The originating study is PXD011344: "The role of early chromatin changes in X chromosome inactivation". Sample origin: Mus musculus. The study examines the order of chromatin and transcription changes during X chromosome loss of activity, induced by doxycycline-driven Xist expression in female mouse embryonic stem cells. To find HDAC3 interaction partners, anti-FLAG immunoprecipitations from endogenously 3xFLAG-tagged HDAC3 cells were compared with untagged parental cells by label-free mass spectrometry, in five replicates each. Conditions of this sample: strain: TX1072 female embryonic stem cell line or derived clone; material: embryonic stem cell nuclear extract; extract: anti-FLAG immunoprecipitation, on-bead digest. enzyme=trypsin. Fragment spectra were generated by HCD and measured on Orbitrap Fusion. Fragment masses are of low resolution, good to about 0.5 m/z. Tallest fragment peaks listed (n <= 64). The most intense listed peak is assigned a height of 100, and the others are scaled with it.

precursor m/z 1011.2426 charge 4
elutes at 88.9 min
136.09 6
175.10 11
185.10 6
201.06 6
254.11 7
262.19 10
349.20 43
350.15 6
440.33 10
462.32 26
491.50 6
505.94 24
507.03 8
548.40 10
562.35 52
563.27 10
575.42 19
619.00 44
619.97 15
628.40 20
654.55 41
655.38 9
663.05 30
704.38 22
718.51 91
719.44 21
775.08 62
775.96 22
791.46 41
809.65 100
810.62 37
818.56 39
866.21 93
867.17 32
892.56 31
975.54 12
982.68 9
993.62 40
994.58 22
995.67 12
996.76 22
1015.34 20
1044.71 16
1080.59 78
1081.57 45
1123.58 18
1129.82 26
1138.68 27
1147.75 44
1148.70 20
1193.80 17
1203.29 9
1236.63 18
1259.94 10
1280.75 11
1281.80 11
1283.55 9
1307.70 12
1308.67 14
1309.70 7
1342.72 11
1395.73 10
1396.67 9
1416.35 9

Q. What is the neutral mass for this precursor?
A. In daltons, 4040.941, from (m/z − 1.00728) × 4.

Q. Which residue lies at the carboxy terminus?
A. R, arginine.

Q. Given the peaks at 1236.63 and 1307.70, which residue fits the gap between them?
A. The residue matching the gap of 71.07 is alanine (A), residue mass 71.04.

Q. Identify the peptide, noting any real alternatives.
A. RHSHDDMMLLAQLSLPSSPSSLNEDSLSTTSELLSSR (confidence 99%)

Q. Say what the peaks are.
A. 175.10 = y1 +R, 262.19 = y2 +S, 349.20 = y3 +S, 462.32 = y4 +L, 575.42 = y5 +L, 704.38 = y6 +E, 791.46 = y7 +S, 892.56 = y8 +T, 993.62 = y9 +T, 1080.59 = y10 +S, 1280.75 = y12 +SL, 1395.73 = y13 +D, 1147.75 = y22²⁺, 440.33 = b7²⁺, 505.94 = b8²⁺ +M, 1123.58 = b9 +L, 562.35 = b9²⁺, 1236.63 = b10 +L, 619.00 = b10²⁺, 1307.70 = b11 +A, 654.55 = b11²⁺, 718.51 = b12²⁺ +Q, 775.08 = b13²⁺ +L, 818.56 = b14²⁺ +S, 1259.94 = b23²⁺, 975.54 = y9-H2O, 1138.68 = y22-H2O²⁺, 1416.35 = b26-H2O²⁺, 1193.80 = y11 or b22-H2O²⁺, 350.15 = y3 iso1, 994.58 = y9 iso1, 1081.57 = y10 iso1, 1281.80 = y12 iso1, 1396.67 = y13 iso1